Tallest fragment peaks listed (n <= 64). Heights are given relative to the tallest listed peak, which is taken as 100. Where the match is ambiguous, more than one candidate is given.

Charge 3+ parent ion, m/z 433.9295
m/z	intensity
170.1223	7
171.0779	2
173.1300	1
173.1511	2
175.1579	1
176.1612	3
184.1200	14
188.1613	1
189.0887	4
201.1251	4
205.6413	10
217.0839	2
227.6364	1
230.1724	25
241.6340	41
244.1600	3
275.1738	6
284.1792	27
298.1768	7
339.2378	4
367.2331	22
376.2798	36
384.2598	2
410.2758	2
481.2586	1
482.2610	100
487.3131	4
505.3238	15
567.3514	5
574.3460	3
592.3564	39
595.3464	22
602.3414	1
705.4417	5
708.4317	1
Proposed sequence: (tmt)-HDLLSEK(tmt) (very strong)
Modified residues: a TMT 6/10/11-plex tag on the N-terminus and a TMT 6/10/11-plex tag on K7
Calculated monoisotopic mass: 1298.7600 Da
Mass error: +5.1 ppm
Share of listed intensity explained: 84%
Protein match: L-threonine dehydratase (ilvA, B8FYH6)
Protein positions: 28-34
Precursor neutral mass: 1298.767 Da
Residues the ladder does not order: none
What each peak is:
173.13  internal LS-28
184.12  b(1)(2+)
189.09  internal SE-28
201.13  internal LS
217.08  internal SE
230.17  cleaved tag
241.63  b(2)(2+)
244.16  y(2)-18(2+)
298.18  b(3)(2+)
339.24  a(1)
367.23  b(1)
376.28  y(1)
482.26  b(2)
487.31  y(2)-18
505.32  y(2)
567.35  a(3)
574.35  y(3)-18
592.36  y(3)
595.35  b(3)
705.44  y(4)
708.43  b(4)

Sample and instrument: Organism(s): Desulfitobacterium hafniense DCB-2. Sample details: strain: DCB-2; material: cells; extract: OFF-Gel peptide fraction; fraction: 05. Protease for the digest: trypsin. The mass spectrometer used was Orbitrap Fusion Lumos, with HCD as the fragmentation method.